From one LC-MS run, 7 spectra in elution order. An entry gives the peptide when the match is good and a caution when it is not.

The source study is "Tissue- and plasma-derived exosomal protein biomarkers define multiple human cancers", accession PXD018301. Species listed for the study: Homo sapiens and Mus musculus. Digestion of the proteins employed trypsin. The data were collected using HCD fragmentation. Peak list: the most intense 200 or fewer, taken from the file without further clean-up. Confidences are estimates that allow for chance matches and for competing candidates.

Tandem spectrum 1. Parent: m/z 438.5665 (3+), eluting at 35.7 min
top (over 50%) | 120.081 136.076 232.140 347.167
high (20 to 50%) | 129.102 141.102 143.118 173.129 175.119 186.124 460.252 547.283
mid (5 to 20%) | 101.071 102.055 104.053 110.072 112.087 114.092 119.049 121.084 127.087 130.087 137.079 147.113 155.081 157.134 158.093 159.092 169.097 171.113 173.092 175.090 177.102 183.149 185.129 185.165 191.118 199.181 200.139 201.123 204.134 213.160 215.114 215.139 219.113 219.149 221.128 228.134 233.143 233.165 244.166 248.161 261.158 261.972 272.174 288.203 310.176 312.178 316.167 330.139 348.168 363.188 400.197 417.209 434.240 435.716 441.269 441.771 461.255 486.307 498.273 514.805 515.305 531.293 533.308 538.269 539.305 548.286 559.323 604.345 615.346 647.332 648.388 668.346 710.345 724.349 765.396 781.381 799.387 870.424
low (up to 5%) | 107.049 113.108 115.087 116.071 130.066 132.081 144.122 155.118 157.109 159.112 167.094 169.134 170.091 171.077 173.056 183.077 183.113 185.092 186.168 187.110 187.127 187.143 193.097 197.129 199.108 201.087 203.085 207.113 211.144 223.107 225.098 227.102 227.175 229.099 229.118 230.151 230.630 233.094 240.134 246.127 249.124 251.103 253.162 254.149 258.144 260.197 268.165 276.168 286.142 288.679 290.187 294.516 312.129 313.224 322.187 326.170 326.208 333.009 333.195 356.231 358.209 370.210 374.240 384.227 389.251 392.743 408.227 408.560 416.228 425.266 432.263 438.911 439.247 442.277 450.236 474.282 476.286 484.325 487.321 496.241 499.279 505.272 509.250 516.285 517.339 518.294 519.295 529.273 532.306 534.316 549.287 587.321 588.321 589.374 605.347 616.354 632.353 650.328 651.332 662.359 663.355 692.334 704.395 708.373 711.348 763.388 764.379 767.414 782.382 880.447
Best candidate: (cam)-TFKVAYSLDGR
Confidence in the match: 60%
Competing matches: TFK(cam)VAYSLDGR 15%; something unlisted 25%
Positional isomers that this scan does not fully resolve.
Neutral mass: 1312.678 Da
Fragment assignments (best match): 112.09 immonium R-NH3, 120.08 immonium F, 121.08 immonium F M+1, 136.08 immonium Y, 137.08 immonium Y M+1, 143.12 internal-VA-CO, 144.12 internal-VA-CO M+1, 157.11 y(1)-H2O, 158.09 y(1)-NH3, 171.11 internal-VA, 173.06 internal-DG, 173.13 internal-SL-CO, 175.12 y(1), 183.11 internal-SL-H2O, 201.12 internal-SL, 215.11 y(2)-NH3, 223.11 internal-YS-CO, 229.12 internal-LD, 230.63 y(4)^2, 232.14 y(2), 233.09 internal-YS-H2O, 233.14 y(2) M+1, 251.10 internal-YS, 276.17 internal-FK, 286.14 internal-LDG, 330.14 y(3)-NH3, 347.17 y(3), 348.17 y(3) M+1, 416.23 b(3)-H2O, 417.21 b(3)-NH3, 434.24 b(3), 460.25 y(4), 461.26 y(4) M+1, 516.29 b(4)-NH3, 529.27 y(5)-H2O, 533.31 b(4), 534.32 b(4) M+1, 547.28 y(5), 548.29 y(5) M+1, 549.29 y(5) M+2, 587.32 b(5)-NH3, 588.32 b(5)-NH3 M+1, 604.35 b(5), 605.35 b(5) M+1, 692.33 y(6)-H2O, 710.35 y(6), 711.35 y(6) M+1, 767.41 b(6), 781.38 y(7), 782.38 y(7) M+1, 880.45 y(8)

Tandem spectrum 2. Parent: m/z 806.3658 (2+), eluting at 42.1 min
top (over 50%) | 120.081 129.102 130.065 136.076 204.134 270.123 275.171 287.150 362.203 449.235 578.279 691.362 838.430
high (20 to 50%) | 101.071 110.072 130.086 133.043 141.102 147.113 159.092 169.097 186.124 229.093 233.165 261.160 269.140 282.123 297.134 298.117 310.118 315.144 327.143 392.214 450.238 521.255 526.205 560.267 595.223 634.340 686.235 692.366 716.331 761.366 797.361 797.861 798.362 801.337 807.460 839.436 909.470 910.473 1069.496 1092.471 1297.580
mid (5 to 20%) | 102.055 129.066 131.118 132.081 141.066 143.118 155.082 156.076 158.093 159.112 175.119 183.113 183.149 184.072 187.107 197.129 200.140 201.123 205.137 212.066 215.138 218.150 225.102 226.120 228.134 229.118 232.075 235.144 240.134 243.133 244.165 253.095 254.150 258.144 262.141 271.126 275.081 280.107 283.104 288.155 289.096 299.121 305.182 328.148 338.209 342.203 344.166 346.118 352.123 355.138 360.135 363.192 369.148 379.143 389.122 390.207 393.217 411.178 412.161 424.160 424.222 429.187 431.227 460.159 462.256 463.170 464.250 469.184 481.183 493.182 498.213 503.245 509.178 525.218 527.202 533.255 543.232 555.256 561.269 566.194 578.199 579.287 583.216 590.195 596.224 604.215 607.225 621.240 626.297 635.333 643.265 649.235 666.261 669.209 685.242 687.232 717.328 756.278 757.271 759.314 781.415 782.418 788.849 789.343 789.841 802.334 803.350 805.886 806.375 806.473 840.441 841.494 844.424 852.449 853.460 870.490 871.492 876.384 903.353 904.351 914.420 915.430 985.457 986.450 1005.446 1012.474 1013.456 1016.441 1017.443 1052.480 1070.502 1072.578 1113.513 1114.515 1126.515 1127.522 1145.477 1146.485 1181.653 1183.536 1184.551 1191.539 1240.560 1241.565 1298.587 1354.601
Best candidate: QWNNC(cam)AFLE(cam)SSAK
Confidence in the match: 65%
Competing matches: something unlisted 35%
Neutral mass: 1610.717 Da
Fragment assignments: 101.07 a(1), 120.08 immonium F, 129.10 y(1)-H2O, 130.09 y(1)-NH3, 133.04 immonium C(cam), 147.11 y(1), 159.09 immonium W, 200.14 y(2)-H2O, 201.12 y(2)-NH3, 218.15 y(2), 287.15 a(2), 288.16 a(2) M+1, 297.13 b(2)-H2O, 298.12 b(2)-NH3, 299.12 b(2)-NH3 M+1, 305.18 y(3), 315.14 b(2), 346.12 internal-NC(cam)A, 379.14 internal-C(cam)AF, 389.12 internal-NNC(cam), 392.21 y(4), 393.22 y(4) M+1, 411.18 b(3)-H2O, 412.16 b(3)-NH3, 429.19 b(3), 460.16 internal-NNC(cam)A, 525.22 b(4)-H2O, 526.21 b(4)-NH3, 543.23 b(4), 560.27 y(5)-H2O, 561.27 y(5)-H2O M+1, 578.28 y(5), 579.29 y(5) M+1, 686.24 b(5)-NH3, 691.36 y(6), 692.37 y(6) M+1, 757.27 b(6)-NH3, 797.36 prec-H2O^2, 797.86 prec-H2O^2 M+1, 798.36 prec-H2O^2 M+2, 838.43 y(7), 839.44 y(7) M+1, 840.44 y(7) M+2, 903.35 b(7)-H2O, 904.35 b(7)-H2O M+1, 909.47 y(8), 910.47 y(8) M+1, 1016.44 b(8)-H2O, 1017.44 b(8)-H2O M+1, 1052.48 y(9)-NH3, 1069.50 y(9), 1070.50 y(9) M+1, 1183.54 y(10), 1297.58 y(11), 1298.59 y(11) M+1

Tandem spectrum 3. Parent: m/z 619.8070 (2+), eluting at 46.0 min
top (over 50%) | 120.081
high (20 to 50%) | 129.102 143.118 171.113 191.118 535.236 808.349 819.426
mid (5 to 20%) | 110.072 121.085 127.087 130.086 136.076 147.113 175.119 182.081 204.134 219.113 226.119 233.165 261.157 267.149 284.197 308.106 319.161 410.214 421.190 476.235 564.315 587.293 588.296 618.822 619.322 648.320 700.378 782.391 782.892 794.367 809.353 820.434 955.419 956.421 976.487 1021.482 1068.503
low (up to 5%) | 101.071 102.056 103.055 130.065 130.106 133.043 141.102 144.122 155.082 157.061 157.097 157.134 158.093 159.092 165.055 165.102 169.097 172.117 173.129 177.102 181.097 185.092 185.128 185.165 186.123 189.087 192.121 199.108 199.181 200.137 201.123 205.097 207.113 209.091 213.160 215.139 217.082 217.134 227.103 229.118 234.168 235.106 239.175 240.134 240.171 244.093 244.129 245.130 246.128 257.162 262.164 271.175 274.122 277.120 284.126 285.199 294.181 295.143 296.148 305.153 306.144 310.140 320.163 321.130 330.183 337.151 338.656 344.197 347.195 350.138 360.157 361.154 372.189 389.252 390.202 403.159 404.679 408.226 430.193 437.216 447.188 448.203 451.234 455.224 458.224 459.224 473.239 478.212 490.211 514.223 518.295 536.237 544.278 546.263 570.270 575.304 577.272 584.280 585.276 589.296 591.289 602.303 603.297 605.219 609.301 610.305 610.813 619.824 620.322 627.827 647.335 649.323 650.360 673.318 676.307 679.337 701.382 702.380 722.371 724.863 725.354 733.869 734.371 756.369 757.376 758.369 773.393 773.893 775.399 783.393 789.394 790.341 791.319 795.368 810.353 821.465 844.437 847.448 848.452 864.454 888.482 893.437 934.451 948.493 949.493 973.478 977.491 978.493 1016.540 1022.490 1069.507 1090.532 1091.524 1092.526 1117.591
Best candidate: AVLFC(cam)LSED(cam)K
Confidence in the match: 65%
Competing matches: AVLFC(cam)LSE(cam)DK 10%; something unlisted 25%
Positional isomers that this scan does not fully resolve.
Neutral mass: 1237.599 Da
Fragment assignments (best match): 102.06 immonium E, 120.08 immonium F, 121.09 immonium F M+1, 129.10 y(1)-H2O, 130.09 y(1)-NH3, 130.11 y(1)-H2O M+1, 133.04 immonium C(cam), 143.12 a(2), 144.12 a(2) M+1, 147.11 y(1), 171.11 b(2), 172.12 b(2) M+1, 173.13 internal-LS-CO, 185.17 internal-VL-CO, 189.09 internal-SE-CO, 201.12 internal-LS, 213.16 internal-VL, 217.08 internal-SE, 246.13 internal-C(cam)L-CO, 274.12 internal-C(cam)L, 284.20 b(3), 285.20 b(3) M+1, 308.11 internal-FC(cam), 319.16 y(2), 320.16 y(2) M+1, 361.15 internal-C(cam)LS, 404.68 y(6)^2, 421.19 internal-LFC(cam), 430.19 y(3)-H2O, 448.20 y(3), 478.21 y(7)^2, 535.24 y(4), 536.24 y(4) M+1, 648.32 y(5), 649.32 y(5) M+1, 790.34 y(6)-H2O, 791.32 y(6)-NH3, 808.35 y(6), 809.35 y(6) M+1, 810.35 y(6) M+2, 955.42 y(7), 956.42 y(7) M+1, 1068.50 y(8), 1069.51 y(8) M+1

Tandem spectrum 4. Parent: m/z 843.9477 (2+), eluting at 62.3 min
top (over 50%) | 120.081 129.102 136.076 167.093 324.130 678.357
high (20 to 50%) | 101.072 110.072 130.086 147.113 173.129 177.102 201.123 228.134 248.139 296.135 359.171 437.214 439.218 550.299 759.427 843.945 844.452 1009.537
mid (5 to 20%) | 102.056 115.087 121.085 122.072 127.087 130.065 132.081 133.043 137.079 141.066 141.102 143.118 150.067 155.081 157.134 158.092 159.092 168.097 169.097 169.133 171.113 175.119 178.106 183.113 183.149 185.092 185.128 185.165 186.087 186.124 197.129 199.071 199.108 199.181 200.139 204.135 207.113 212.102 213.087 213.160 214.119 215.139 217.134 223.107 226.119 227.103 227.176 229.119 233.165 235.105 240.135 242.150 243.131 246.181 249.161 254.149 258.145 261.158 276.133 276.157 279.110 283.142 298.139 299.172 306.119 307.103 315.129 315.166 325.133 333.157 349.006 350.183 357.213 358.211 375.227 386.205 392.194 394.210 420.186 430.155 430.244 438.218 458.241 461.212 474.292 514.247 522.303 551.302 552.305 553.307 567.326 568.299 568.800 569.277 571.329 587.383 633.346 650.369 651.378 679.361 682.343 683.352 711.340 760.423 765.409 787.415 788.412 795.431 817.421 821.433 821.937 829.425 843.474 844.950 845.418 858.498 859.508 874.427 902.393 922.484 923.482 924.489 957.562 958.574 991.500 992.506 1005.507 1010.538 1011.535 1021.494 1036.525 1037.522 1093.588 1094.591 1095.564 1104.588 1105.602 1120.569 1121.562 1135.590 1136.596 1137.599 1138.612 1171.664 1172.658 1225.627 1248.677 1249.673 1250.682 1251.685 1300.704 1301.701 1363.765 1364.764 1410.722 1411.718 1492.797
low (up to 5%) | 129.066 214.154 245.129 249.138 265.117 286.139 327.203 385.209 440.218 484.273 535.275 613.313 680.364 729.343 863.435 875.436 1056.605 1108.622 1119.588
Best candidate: HE(cam)LLQPFNVLYEK
Confidence in the match: 30%
Competing matches: H(cam)ELLQPFNVLYEK 20%; (cam)-HELLQPFNVLYEK 20%; something unlisted 30%
Positional isomers that this scan does not fully resolve.
Neutral mass: 1685.881 Da
Fragment assignments (best match): 101.07 immonium Q, 102.06 immonium E, 110.07 immonium H, 120.08 immonium F, 121.09 immonium F M+1, 129.10 y(1)-H2O, 130.09 y(1)-NH3, 136.08 immonium Y, 137.08 immonium Y M+1, 147.11 y(1), 258.15 y(2)-H2O, 276.16 y(2), 296.14 a(2), 306.12 b(2)-H2O, 324.13 b(2), 325.13 b(2) M+1, 327.20 internal-NVL, 359.17 internal-PFN, 437.21 b(3), 438.22 b(3) M+1, 439.22 y(3), 440.22 y(3) M+1, 458.24 internal-PFNV, 522.30 a(4), 535.28 y(4)-NH3, 550.30 b(4), 551.30 b(4) M+1, 552.31 y(4), 553.31 y(4) M+1, 568.30 b(9)^2, 568.80 b(9)^2 M+1, 651.38 y(5), 678.36 b(5), 679.36 b(5) M+1, 680.36 b(5) M+2, 765.41 y(6), 843.95 prec^2, 844.45 prec^2 M+1, 844.95 prec^2 M+2, 922.48 b(7), 923.48 b(7) M+1, 924.49 b(7) M+2, 1009.54 y(8), 1010.54 y(8) M+1, 1011.54 y(8) M+2, 1036.53 b(8), 1037.52 b(8) M+1, 1119.59 y(9)-H2O, 1120.57 y(9)-NH3, 1135.59 b(9), 1136.60 b(9) M+1, 1137.60 b(9) M+2, 1138.61 b(9) M+3, 1248.68 b(10), 1249.67 b(10) M+1, 1250.68 y(10), 1251.69 y(10) M+1, 1363.77 y(11), 1364.76 y(11) M+1

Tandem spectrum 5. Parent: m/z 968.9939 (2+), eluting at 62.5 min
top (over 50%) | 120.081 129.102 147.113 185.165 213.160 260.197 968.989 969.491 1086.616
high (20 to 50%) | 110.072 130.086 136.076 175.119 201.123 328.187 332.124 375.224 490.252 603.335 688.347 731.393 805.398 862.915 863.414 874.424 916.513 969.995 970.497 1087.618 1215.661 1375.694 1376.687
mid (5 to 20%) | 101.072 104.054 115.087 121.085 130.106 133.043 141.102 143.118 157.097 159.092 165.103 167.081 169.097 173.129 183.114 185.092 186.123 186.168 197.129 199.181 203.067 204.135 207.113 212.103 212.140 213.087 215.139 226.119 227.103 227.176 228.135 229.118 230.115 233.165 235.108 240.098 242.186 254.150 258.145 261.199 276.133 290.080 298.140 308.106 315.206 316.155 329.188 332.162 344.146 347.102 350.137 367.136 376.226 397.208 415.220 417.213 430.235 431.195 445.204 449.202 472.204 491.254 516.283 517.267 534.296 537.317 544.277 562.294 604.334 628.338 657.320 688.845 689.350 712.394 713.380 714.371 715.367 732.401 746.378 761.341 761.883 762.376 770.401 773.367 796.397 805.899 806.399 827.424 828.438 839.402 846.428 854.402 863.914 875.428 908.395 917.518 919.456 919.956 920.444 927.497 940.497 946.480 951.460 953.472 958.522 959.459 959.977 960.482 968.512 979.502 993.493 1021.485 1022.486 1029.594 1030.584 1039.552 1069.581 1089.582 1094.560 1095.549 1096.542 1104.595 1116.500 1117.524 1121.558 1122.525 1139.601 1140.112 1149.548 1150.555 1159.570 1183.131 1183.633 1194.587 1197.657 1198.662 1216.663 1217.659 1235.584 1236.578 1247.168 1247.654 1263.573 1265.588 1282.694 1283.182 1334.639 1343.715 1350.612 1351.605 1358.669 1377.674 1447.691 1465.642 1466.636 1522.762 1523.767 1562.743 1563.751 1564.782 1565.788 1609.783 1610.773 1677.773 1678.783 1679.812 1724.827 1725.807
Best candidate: VLDSFC(cam)EGLK(cam)QLDDLK
Confidence in the match: 75%
Competing matches: something unlisted 25%
Neutral mass: 1935.973 Da
Fragment assignments: 101.07 immonium Q, 120.08 immonium F, 121.09 immonium F M+1, 129.10 y(1)-H2O, 130.09 y(1)-NH3, 130.11 y(1)-H2O M+1, 133.04 immonium C(cam), 147.11 y(1), 185.17 a(2), 186.17 a(2) M+1, 201.12 internal-LD-CO, 203.07 internal-DS, 207.11 internal-SF-CO, 213.16 b(2), 229.12 internal-LD, 235.11 internal-SF, 242.19 y(2)-H2O, 260.20 y(2), 261.20 y(2) M+1, 290.08 internal-C(cam)E, 308.11 internal-FC(cam), 328.19 b(3), 329.19 b(3) M+1, 332.12 internal-DSF-H2O, 344.15 internal-LDD, 347.10 internal-C(cam)EG, 350.14 internal-DSF, 375.22 y(3), 376.23 y(3) M+1, 397.21 b(4)-H2O, 415.22 b(4), 472.20 internal-QLDD, 490.25 y(4), 491.25 y(4) M+1, 534.30 a(5), 544.28 b(5)-H2O, 562.29 b(5), 603.34 y(5), 604.33 y(5) M+1, 688.35 y(11)^2, 688.85 y(11)^2 M+1, 689.35 y(11)^2 M+2, 713.38 y(6)-H2O, 714.37 y(6)-NH3, 715.37 y(6)-NH3 M+1, 731.39 y(6), 732.40 y(6) M+1, 761.88 y(12)^2, 773.37 b(13)-NH3^2, 796.40 y(13)-H2O^2, 805.40 y(13)^2, 805.90 y(13)^2 M+1, 806.40 y(13)^2 M+2, 854.40 y(14)-NH3^2, 862.92 y(14)^2, 863.41 y(14)^2 M+1, 863.91 y(14)^2 M+2, 916.51 y(7), 917.52 y(7) M+1, 919.46 y(15)^2, 919.96 y(15)^2 M+1, 959.98 prec-H2O^2, 960.48 prec-H2O^2 M+1, 968.99 prec^2, 969.49 prec^2 M+1, 970.00 prec^2 M+2, 970.50 prec^2 M+3, 1029.59 y(8), 1069.58 y(9)-NH3, 1086.62 y(9), 1087.62 y(9) M+1, 1197.66 y(10)-H2O, 1198.66 y(10)-H2O M+1, 1215.66 y(10), 1216.66 y(10) M+1, 1217.66 y(10) M+2, 1334.64 b(11), 1358.67 y(11)-NH3, 1375.69 y(11), 1376.69 y(11) M+1, 1522.76 y(12), 1523.77 y(12) M+1, 1562.74 b(13), 1563.75 b(13) M+1, 1609.78 y(13), 1610.77 y(13) M+1, 1677.77 b(14), 1678.78 b(14) M+1, 1724.83 y(14)

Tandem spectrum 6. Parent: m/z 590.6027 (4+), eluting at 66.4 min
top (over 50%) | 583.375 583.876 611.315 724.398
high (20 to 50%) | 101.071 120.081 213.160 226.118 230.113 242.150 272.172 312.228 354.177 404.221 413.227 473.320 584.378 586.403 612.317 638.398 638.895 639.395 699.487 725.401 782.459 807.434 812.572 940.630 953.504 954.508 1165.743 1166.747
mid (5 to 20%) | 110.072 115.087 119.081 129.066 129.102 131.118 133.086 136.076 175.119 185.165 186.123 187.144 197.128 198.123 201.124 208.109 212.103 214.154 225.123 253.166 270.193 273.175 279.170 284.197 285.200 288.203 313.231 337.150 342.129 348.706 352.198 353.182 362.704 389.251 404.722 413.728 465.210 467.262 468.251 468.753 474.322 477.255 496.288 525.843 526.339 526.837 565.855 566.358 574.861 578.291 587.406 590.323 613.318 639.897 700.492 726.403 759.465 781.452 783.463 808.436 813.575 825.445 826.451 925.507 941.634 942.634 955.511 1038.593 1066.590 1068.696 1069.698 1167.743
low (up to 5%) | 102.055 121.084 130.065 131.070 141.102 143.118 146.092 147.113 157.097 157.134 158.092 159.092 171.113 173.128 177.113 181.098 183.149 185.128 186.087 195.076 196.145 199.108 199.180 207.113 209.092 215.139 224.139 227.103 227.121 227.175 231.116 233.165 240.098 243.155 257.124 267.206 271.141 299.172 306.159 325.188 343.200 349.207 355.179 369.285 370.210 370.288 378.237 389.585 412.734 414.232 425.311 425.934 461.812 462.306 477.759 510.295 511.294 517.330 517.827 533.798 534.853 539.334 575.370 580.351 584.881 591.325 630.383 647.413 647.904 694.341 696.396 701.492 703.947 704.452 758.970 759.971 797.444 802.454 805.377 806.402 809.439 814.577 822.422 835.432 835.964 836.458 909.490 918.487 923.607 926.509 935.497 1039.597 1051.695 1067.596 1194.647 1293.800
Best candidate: LRPEDITQIQPQQLLLK(cam)LR
Confidence in the match: 90%
Chemical formula: C105H183N31O30
Protein's organism: Mus musculus
Neutral mass: 2358.382 Da
Fragment assignments: 101.07 immonium Q, 102.06 immonium E, 158.09 y(1)-NH3, 175.12 y(1), 187.14 internal-IT-CO, 197.13 internal-IT-H2O, 198.12 internal-QP-CO, 199.11 internal-PE-CO, 199.18 internal-LL-CO, 209.09 internal-PE-H2O, 212.10 internal-TQ-H2O, 214.15 internal-QI-CO, 215.14 internal-IT, 226.12 internal-QP, 227.10 internal-PE, 227.12 internal-QP M+1, 227.18 internal-LL, 230.11 internal-TQ, 231.12 internal-TQ M+1, 242.15 internal-QI, 243.16 internal-QI M+1, 253.17 b(2)-NH3, 257.12 internal-QQ, 270.19 b(2), 288.20 y(2), 306.16 b(5)^2, 325.19 internal-ITQ-H2O, 342.13 internal-PED, 343.20 internal-ITQ, 354.18 internal-QPQ, 355.18 internal-QPQ M+1, 362.70 b(6)^2, 370.21 internal-QIQ, 389.25 y(9)^3, 389.59 y(9)^3 M+1, 404.22 b(7)-H2O^2, 404.72 b(7)-H2O^2 M+1, 413.23 b(7)^2, 413.73 b(7)^2 M+1, 414.23 b(7)^2 M+2, 462.31 y(7)-NH3^2, 467.26 internal-QIQP, 468.25 b(8)-H2O^2, 468.75 b(8)-H2O^2 M+1, 473.32 y(3), 474.32 y(3) M+1, 477.26 b(8)^2, 477.76 b(8)^2 M+1, 496.29 b(4), 526.34 y(8)-NH3^2, 526.84 y(8)-NH3^2 M+1, 533.80 b(9)^2, 534.85 y(8)^2, 574.86 y(9)-NH3^2, 583.38 y(9)^2, 583.88 y(9)^2 M+1, 584.38 y(9)^2 M+2, 584.88 y(9)^2 M+3, 586.40 y(4), 587.41 y(4) M+1, 611.32 b(5), 612.32 b(5) M+1, 613.32 b(5) M+2, 638.90 y(10)-NH3^2, 639.40 y(10)-NH3^2 M+1, 639.90 y(10)-NH3^2 M+2, 699.49 y(5), 700.49 y(5) M+1, 701.49 y(5) M+2, 703.95 y(11)^2, 704.45 y(11)^2 M+1, 724.40 b(6), 725.40 b(6) M+1, 726.40 b(6) M+2, 759.47 y(12)-NH3^2, 759.97 y(12)-NH3^2 M+1, 807.43 b(7)-H2O, 808.44 b(7)-H2O M+1, 809.44 b(7)-H2O M+2, 812.57 y(6), 813.58 y(6) M+1, 814.58 y(6) M+2, 825.45 b(7), 826.45 b(7) M+1, 923.61 y(7)-NH3, 925.51 a(8), 926.51 a(8) M+1, 935.50 b(8)-H2O, 940.63 y(7), 941.63 y(7) M+1, 942.63 y(7) M+2, 953.50 b(8), 954.51 b(8) M+1, 955.51 b(8) M+2, 1038.59 a(9), 1039.60 a(9) M+1, 1066.59 b(9), 1067.60 b(9) M+1, 1068.70 y(8), 1069.70 y(8) M+1, 1165.74 y(9), 1166.75 y(9) M+1, 1167.74 y(9) M+2, 1194.65 b(10), 1293.80 y(10)

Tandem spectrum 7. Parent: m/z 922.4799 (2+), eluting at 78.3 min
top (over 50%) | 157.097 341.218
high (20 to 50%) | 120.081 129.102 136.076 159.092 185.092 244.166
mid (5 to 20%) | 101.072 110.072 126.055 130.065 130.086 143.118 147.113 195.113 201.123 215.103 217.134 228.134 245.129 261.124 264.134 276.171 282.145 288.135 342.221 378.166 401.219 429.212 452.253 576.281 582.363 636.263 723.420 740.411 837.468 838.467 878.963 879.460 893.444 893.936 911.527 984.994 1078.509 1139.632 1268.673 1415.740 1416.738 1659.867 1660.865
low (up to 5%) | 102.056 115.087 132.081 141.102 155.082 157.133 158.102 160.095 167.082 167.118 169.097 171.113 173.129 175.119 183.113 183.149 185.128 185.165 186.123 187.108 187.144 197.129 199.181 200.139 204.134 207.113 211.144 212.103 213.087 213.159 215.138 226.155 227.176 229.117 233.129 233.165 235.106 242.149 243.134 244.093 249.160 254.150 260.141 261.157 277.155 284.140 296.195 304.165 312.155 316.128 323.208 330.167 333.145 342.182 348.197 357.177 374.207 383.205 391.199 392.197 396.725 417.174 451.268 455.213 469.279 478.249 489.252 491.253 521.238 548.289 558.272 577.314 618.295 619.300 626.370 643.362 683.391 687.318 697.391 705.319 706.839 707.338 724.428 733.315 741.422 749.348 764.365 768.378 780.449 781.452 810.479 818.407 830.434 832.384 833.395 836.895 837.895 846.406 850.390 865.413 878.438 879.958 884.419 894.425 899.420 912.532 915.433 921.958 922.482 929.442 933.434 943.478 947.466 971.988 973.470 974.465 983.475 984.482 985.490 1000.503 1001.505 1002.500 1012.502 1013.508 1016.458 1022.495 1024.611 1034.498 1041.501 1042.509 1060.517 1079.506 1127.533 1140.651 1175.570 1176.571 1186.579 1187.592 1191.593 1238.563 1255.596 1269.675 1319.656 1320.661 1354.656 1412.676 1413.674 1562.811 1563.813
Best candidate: SPPFFES(fo)LTLDLQPPK
Confidence in the match: 90%
Chemical formula: C87H130N18O26
Protein's organism: Mus musculus
Neutral mass: 1842.945 Da
Fragment assignments: 101.07 immonium Q, 102.06 immonium E, 120.08 immonium F, 129.10 y(1)-H2O, 130.09 y(1)-NH3, 147.11 y(1), 157.10 a(2), 158.10 a(2) M+1, 167.08 b(2)-H2O, 167.12 internal-PP-CO, 185.09 b(2), 187.14 internal-LT-CO, 195.11 internal-PP, 197.13 internal-LT-H2O, 201.12 internal-S(fo)L-CO, 215.14 internal-LT, 217.13 internal-PF-CO, 226.16 y(2)-H2O, 229.12 internal-S(fo)L, 242.15 internal-LQ, 244.17 y(2), 245.13 internal-PF, 254.15 a(3), 264.13 b(3)-H2O, 282.15 b(3), 312.16 internal-S(fo)LT-H2O, 323.21 y(3)-H2O, 330.17 internal-S(fo)LT, 341.22 y(3), 342.18 internal-PPF, 342.22 y(3) M+1, 357.18 internal-DLQ, 392.20 internal-PFF, 401.22 a(4), 429.21 b(4), 451.27 y(4)-H2O, 452.25 y(4)-NH3, 469.28 y(4), 489.25 internal-PPFF, 521.24 internal-PFFE, 548.29 a(5), 558.27 b(5)-H2O, 576.28 b(5), 582.36 y(5), 618.30 internal-PPFFE, 619.30 internal-PPFFE M+1, 636.26 internal-PFFES(fo), 687.32 b(6)-H2O, 697.39 y(6), 705.32 b(6), 733.32 internal-PPFFES(fo), 749.35 internal-PFFES(fo)L, 810.48 y(7), 830.43 y(14)^2, 878.96 y(15)^2, 879.46 y(15)^2 M+1, 879.96 y(15)^2 M+2, 911.53 y(8), 912.53 y(8) M+1, 915.43 b(8)-H2O, 922.48 prec^2, 933.43 b(8), 1024.61 y(9), 1139.63 y(10), 1268.67 y(11), 1269.68 y(11) M+1, 1415.74 y(12), 1416.74 y(12) M+1, 1562.81 y(13), 1563.81 y(13) M+1, 1659.87 y(14), 1660.87 y(14) M+1